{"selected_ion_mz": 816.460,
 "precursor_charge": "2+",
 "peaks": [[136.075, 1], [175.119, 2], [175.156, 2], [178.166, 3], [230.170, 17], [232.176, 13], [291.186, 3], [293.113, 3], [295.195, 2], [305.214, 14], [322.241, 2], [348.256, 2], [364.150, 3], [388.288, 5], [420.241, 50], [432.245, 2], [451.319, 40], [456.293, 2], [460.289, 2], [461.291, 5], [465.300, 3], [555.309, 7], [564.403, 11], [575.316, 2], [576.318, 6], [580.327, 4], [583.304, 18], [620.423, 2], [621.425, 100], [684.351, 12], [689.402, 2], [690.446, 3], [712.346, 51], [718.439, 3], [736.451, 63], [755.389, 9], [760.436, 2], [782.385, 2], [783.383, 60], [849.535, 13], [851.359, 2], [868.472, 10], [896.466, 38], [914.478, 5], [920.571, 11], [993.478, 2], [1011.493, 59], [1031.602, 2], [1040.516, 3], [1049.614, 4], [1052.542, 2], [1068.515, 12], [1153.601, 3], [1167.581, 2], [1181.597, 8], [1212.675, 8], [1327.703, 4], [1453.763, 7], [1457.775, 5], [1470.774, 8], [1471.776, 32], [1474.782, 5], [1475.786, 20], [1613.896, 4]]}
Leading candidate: [TMTpro]-DYEALN[Deamidated]GLK[TMTpro] [99%]
Chemical formula: C61[13C]14H120N12[15N]4O23; Calculated monoisotopic mass: 1630.9063 Da; Cleavages seen: 8 of 8; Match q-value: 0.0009
Matched peaks: 451.319 is y1 | 564.403 is y2 | 621.425 is y3 | 736.451 is y4 | 849.535 is y5 | 920.571 is y6 | 1049.614 is y7 | 1212.675 is y8 | 420.241 is b1 | 583.304 is b2 | 712.346 is b3 | 783.383 is b4 | 896.466 is b5 | 1011.493 is b6 | 1068.515 is b7 | 1181.597 is b8 | 718.439 is y4-18 | 1031.602 is y7-18 | 993.478 is b6-18 | 555.309 is a2 | 684.351 is a3 | 755.389 is a4 | 868.472 is a5 | 1040.516 is a7 | 1153.601 is a8 | 293.113 is YE internal | 364.150 is YEA internal | 136.075 is immonium Y | 305.214 is intact tag

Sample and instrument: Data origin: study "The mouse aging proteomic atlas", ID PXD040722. Taxon: Mus musculus. Recorded for this sample: strain: C57BL/6J; genotype: wild type; mixed in run: ages 6, 15, 24 and 30 months. Proteins were cut into peptides with trypsin. The spectra were recorded on Orbitrap Fusion Lumos.